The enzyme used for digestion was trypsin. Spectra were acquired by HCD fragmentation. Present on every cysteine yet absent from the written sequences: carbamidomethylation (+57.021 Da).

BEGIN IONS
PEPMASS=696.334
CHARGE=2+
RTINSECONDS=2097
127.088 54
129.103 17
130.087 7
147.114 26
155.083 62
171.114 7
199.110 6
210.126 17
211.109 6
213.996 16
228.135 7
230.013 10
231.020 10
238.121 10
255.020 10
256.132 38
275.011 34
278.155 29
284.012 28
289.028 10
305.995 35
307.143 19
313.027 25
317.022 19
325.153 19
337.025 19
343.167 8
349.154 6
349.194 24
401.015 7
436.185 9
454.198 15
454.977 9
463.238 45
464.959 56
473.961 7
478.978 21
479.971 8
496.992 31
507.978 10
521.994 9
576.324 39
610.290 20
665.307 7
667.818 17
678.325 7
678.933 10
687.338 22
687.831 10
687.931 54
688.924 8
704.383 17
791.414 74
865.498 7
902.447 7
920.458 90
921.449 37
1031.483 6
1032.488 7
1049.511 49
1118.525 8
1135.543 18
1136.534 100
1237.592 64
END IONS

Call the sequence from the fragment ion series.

From precursor m/z 696.334 and charge 2+, the neutral mass comes to 1390.653 Da.

y ladder as read from the C-terminus, with water plus a proton (19.018) as the base:
y1 147.114: +128.096 = K
y2 278.155: +131.041 = M
y3 349.194: +71.039 = A
y4 463.238: +114.044 = N
y5 576.324: +113.086 = L/I
y6 704.383: +128.059 = Q
y7 791.414: +87.031 = S
y8 920.458: +129.044 = E
y9 1049.511: +129.053 = a gap consistent with E
y10 1136.534: +87.023 = S
y11 1237.592: +101.058 = T
From: last y ion; to: whole peptide (MH+); difference: 154.07 = a gap (could be G + P, in either order)

Take a proton (1.007) as the start and read the b series from the N-terminus:
b2 155.083: +154.076 = a gap (could be G + P, in either order)
b3 256.132: +101.049 = T
b4 343.167: +87.035 = S

Result: {154.076}TS{129.053}ESQLNAMK, incomplete where a mass is shown. Mass does not tell L from I, so L stands for either.

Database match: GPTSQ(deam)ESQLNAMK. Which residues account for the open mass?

Gap 154.076 -> GP (154.074)
Gap 129.053 -> Q(deam) (129.043)
The whole peptide comes to 1390.640 Da, against 1390.653 measured.

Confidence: secure, 99%
Peak assignments:
127.09,a2
129.10,y1-H2O
130.09,y1-NH3
147.11,y1
155.08,b2
171.11,int(PT-CO)
199.11,int(PT)
228.14,a3
238.12,b3-H2O
256.13,b3
278.16,y2
325.15,b4-H2O
343.17,b4
349.19,y3
454.20,b5-H2O
463.24,y4
576.32,y5
610.29,y11-H2O 2+
667.82,y12 2+
704.38,y6
791.41,y7
902.45,y8-H2O
920.46,y8
1031.48,y9-H2O
1032.49,y9-H2O M+1
1049.51,y9
1118.53,y10-H2O
1136.53,y10
1237.59,y11